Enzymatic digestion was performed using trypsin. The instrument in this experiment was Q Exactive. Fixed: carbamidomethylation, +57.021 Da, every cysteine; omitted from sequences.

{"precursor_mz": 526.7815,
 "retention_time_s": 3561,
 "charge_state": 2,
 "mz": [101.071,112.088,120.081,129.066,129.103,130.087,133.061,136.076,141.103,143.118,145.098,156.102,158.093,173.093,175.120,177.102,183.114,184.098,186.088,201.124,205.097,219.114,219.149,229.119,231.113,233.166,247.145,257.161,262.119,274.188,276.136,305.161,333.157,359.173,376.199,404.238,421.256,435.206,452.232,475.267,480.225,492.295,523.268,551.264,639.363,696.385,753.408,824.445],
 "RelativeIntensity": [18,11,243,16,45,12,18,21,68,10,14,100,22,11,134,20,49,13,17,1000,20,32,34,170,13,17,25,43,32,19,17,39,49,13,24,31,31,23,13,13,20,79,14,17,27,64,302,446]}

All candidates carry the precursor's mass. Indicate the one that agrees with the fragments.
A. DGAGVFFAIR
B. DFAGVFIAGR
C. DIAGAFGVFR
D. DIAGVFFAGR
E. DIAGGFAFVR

The answer is E, DIAGGFAFVR.

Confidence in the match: 99%
Fragment matches:
mz,ion
101.07,int. AG-28
112.09,imm R-17
120.08,imm F
129.07,int. AG
158.09,y1-17
175.12,y1
177.10,int. GF-28
186.09,int. AGG
201.12,a2
205.10,int. GF
219.11,int. FA
219.15,int. FV-28
229.12,b2
247.15,int. FV
257.16,y2-17
262.12,int. GGF
274.19,y2
276.14,int. GFA
333.16,int. AGGF
421.26,y3
475.27,y4-17
492.30,y4
639.36,y5
696.39,y6
753.41,y7
824.45,y8